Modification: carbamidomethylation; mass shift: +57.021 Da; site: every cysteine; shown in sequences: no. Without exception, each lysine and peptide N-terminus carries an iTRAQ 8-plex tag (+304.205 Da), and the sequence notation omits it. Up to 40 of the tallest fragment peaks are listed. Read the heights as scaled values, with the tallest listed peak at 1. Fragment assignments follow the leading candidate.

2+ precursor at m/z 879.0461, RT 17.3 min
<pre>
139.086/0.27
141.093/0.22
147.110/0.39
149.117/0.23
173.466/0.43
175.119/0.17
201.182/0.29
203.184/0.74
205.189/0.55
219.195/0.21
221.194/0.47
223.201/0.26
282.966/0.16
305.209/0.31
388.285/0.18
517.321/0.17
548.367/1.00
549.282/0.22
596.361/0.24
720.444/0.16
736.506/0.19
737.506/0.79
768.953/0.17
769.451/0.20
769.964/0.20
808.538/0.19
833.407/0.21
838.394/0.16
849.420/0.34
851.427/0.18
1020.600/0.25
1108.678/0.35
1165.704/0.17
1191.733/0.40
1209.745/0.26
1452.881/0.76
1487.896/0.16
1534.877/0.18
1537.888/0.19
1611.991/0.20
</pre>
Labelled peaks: [(548.367, "y2"), (737.506, "b1"), (1191.733, "b7-H2O"), (1108.678, "b6"), (305.209, "cleaved tag"), (1209.745, "b7"), (1020.600, "y8"), (596.361, "b7-H2O 2+"), (808.538, "b2"), (720.444, "y4")]
Peptide candidates: {"KATGAATPK": "95%"}
PTMs: only the fixed ones; Chemical formula: C57[13C]21H137N20[15N]3O21; Mass error: -11.3 ppm; Bond coverage: 5 of 8; Observed mass: 1756.078 Da; Stretches of unproven order: T3-A5, P8-K9

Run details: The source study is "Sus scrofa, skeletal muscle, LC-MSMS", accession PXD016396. Organism(s): Sus scrofa domesticus. Conditions of this sample: run type: fraction series; strain: Duroc x Landrace x Large White crossbred; material: longissimus dorsi skeletal muscle; multiplexed diets: control (1.31% lysine), lysine deficiency (0.83% lysine), lysine rescue, pooled reference; fraction: 14. Peptides were generated by digestion with trypsin. Precursors were fragmented using HCD; instrument: Orbitrap Fusion.